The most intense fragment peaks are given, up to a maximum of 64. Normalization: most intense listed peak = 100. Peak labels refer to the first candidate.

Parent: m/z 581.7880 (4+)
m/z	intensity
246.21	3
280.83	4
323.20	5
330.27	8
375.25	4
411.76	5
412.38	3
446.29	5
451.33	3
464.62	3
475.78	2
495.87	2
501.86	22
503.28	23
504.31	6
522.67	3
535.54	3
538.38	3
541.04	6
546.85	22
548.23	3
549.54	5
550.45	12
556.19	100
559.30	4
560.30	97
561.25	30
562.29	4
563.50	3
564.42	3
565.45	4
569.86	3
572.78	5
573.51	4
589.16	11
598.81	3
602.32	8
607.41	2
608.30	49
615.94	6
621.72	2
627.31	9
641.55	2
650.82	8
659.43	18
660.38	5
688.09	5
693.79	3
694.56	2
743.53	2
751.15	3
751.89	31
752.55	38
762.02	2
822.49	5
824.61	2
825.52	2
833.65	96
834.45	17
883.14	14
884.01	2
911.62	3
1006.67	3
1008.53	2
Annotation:
  246.21 y2 +AR
  375.25 y3 +E
  446.29 y4 +A
  503.28 y5 +G
  560.30 y6 +G
  822.49 y8 +YV
  475.78 y9 2+ +Q
  751.89 b11 2+
  833.65 b12 2+ +Y
  883.14 b13 2+ +V
  911.62 b14 2+ +G
  650.82 b9-NH3 2+ or b9-H2O 2+
  659.43 y7 or b9 2+
  561.25 y6 M+1
Best match: (+304.21)-NAH(+57.02)SATTWSGQYVGGAEAR (prob. 55%)
Precursor neutral mass: 2323.123 Da

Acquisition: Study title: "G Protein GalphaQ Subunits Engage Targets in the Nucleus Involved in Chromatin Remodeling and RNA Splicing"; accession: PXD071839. The sample analysed here came from Homo sapiens. Biotin labeling (500 µM, 1 h), streptavidin pulldown, on-bead trypsin digestion, TMT10plex labeling, high-pH reversed-phase fractionation into 8 fractions; nano-LC C18 on Orbitrap Fusion with multinotch SPS-MS3; Proteome Discoverer 2.4. Recorded for this sample: strain: HEK293A; material: cells; extract: streptavidin pulldown of biotinylated proteins; multiplexed conditions: Galphaq(Q209L)-TurboID, Galphaq(wild type)-TurboID, TurboID-CaaX control. The digesting enzyme was trypsin. Precursors were fragmented using CID; instrument: Orbitrap Fusion. The fragment scans are low resolution (about ±0.5 m/z).